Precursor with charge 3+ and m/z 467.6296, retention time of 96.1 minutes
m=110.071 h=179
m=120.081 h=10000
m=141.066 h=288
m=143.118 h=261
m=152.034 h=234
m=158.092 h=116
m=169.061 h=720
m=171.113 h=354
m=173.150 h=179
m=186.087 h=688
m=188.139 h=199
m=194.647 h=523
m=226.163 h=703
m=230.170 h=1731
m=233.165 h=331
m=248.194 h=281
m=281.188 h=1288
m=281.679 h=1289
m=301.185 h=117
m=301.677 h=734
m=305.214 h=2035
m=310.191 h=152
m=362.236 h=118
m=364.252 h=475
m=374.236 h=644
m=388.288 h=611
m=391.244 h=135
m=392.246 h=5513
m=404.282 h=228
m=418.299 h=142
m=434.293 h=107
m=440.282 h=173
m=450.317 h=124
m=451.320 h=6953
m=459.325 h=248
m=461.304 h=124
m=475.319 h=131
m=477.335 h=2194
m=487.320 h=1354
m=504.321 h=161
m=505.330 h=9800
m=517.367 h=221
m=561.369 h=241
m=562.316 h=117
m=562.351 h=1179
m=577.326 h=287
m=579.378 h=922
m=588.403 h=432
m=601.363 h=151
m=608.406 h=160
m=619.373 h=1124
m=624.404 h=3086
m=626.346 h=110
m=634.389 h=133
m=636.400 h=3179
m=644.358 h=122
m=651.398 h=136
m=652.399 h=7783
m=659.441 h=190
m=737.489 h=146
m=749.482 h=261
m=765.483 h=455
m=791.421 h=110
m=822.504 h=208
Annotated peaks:
y1	451.320
y1^2	226.163
y2	579.378
y3	636.400
y4	749.482
b1	392.246
b2	505.330
b3	652.399
b4	765.483
b5	822.504
y1-NH3	434.293
y2-H2O	561.369
y2-NH3	562.351
y2-NH3^2	281.679
y3-NH3	619.373
y3-NH3^2	310.191
b2-H2O	487.320
b3-H2O	634.389
a1	364.252
a2	477.335
a3	624.404
a4	737.489
LG-CO internal	143.118
GQ-CO internal	158.092
LG internal	171.113
GQ internal	186.087
Imm-F	120.081
whole tag	305.214
Shortlist:
1. [+304.2071]-SLFLGQK[+304.2071] 99%
Mods: a TMTpro tag on the N-terminus and a TMTpro tag on K7
Monoisotopic mass: 1399.8684 Da
Precursor error: -1.0 ppm
Explained intensity: 84%
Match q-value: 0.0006
Source protein: Core histone macro-H2A.1 (MACROH2A1, O75367)
Taxon: Homo sapiens
Precursor neutral mass: 1399.867 Da
Order not shown by the fragments: none

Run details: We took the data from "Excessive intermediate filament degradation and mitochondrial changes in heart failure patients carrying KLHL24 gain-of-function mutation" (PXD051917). Organism(s): Homo sapiens. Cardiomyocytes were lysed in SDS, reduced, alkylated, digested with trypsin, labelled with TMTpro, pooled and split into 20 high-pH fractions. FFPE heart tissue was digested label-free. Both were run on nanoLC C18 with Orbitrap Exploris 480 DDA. Proteins were digested with trypsin. How were the spectra acquired? On Orbitrap Exploris 480, using HCD.